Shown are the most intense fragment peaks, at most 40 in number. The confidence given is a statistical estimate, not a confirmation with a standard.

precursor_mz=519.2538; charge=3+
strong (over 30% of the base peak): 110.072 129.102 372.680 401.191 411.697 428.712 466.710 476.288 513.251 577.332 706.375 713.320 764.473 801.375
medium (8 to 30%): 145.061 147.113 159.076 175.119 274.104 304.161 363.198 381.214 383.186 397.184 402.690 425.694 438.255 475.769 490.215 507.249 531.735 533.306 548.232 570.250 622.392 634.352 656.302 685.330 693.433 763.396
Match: EGRPSEH(cam)ETLTSR
Conf.: 0.35
Lower-ranked matches: EGRPSE(cam)HETLTSR (prob. 0.15); E(cam)GRPSEHETLTSR (prob. 0.15); none of these (prob. 0.35)
Measured neutral mass: 1554.740 Da
What each peak is (best match): imm H 110.07; a2 159.08; y1 175.12; y3 363.20; b7++ 425.69; y4 476.29; b8++ 490.22; precursor-H2O+++ 513.25; b9-H2O++ 531.74; y5 577.33; b6 656.30; y6 706.38

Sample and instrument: The material is from Burkholderia sp. H5.7(2011). Experimental condition: strain: SRS-46; genome: SAMN08567954; material: cells; treatment: untreated (no uranium); dose: 0 µM uranium; time: 1 day; medium: 4 M medium with 0.04% yeast extract. Digest: trypsin. Data were collected on Q Exactive.